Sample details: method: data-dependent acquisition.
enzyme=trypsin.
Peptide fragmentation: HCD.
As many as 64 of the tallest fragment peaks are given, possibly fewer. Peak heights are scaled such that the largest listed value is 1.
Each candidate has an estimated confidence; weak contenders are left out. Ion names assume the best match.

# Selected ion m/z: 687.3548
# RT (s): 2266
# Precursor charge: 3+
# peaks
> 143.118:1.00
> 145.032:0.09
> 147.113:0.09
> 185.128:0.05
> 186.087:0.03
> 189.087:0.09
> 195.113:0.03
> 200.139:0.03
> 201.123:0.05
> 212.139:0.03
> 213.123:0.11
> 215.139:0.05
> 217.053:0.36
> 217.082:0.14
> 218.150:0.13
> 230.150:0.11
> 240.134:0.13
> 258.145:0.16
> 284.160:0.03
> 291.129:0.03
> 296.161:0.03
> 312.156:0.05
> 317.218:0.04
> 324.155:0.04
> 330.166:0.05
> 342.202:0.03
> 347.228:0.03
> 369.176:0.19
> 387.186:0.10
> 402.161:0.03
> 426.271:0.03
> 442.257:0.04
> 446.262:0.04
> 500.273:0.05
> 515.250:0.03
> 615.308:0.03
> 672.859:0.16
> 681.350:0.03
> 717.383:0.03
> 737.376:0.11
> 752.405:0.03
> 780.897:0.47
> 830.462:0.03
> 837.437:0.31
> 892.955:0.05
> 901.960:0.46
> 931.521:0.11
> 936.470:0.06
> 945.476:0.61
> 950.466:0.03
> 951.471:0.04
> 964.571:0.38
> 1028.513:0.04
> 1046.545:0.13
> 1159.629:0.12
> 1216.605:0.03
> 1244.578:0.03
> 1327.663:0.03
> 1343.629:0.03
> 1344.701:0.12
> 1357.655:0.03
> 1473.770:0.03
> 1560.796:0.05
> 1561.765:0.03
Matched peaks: 143.118 -> a1 | 147.113 -> y1 | 186.087 -> int. GQ | 189.087 -> int. SE-CO | 200.139 -> y2-H2O | 201.123 -> y2-NH3 | 215.139 -> int. TL | 217.082 -> int. SE | 218.150 -> y2 | 230.150 -> a2 | 240.134 -> b2-H2O | 258.145 -> b2 | 312.156 -> int. SEL-H2O | 317.218 -> y3 | 330.166 -> int. SEL | 369.176 -> b3-H2O | 387.186 -> b3 | 402.161 -> int. SEGQ | 446.262 -> y4 | 500.273 -> b4 | 672.859 -> y12²⁺ | 681.350 -> parent-H2O³⁺ | 717.383 -> y6 | 737.376 -> y13²⁺ | 780.897 -> y14²⁺ | 837.437 -> y15²⁺ | 892.955 -> y16-H2O²⁺ | 901.960 -> y16²⁺ | 931.521 -> y8 | 936.470 -> y17-H2O²⁺ | 945.476 -> y17²⁺ | 1046.545 -> y9 | 1159.629 -> y10 | 1344.701 -> y12 | 1560.796 -> y14
Candidate peptides:
1) [Carbamidomethyl]-ISELSEGQIDTLRDEVAK (confidence 0.85)
2) other (confidence 0.15)
Formula: C86H146N24O34; Calculated monoisotopic mass: 2059.0433 Da; Precursor mass error: -0.4 ppm; Explained intensity: 76%; Cleavages seen: 14 of 17; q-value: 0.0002; Observed mass: 2059.043 Da